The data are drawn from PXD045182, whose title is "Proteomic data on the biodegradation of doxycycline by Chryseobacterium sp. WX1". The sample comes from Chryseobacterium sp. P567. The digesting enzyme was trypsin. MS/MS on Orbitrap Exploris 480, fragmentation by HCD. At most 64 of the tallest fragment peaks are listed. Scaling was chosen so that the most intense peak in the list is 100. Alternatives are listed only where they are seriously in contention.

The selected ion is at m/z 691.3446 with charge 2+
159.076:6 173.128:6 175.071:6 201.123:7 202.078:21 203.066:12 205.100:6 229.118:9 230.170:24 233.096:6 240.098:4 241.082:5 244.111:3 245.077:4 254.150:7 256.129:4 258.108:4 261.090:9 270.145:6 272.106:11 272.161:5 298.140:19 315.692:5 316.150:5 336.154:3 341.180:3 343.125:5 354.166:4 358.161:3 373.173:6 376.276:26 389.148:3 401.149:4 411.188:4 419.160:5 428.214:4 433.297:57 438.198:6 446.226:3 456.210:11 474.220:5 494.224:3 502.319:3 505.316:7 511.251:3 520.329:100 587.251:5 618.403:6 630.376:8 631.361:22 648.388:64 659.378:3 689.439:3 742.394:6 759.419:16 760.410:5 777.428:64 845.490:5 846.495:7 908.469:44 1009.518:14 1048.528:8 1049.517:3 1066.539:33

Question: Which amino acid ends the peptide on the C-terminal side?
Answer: The residue is lysine (K).

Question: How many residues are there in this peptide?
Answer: Residue count: 11.

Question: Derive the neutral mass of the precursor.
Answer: 1380.675 Da, the result of (m/z minus 1.00728) times 2.

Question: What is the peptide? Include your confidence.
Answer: DSIGTMEQSGK[+229.1629]
Match confidence: high

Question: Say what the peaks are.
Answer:
376.276  y1
433.297  y2
520.329  y3
648.388  y4
777.428  y5
908.469  y6
1009.518  y7
1066.539  y8
203.066  b2
316.150  b3
373.173  b4
474.220  b5
502.319  y3-H2O
630.376  y4-H2O
631.361  y4-NH3
759.419  y5-H2O
760.410  y5-NH3
446.226  y6-NH3²⁺
1048.528  y8-H2O
1049.517  y8-NH3
298.140  b3-H2O
456.210  b5-H2O
587.251  b6-H2O
175.071  a2
159.076  internal GT
173.128  internal SI-CO
201.123  internal SI
205.100  internal TM-CO
233.096  internal TM
240.098  internal EQ-H2O
254.150  internal IGT-H2O
258.108  internal EQ
261.090  internal ME
272.161  internal IGT
389.148  internal MEQ
419.160  internal GTME
230.170  cleaved tag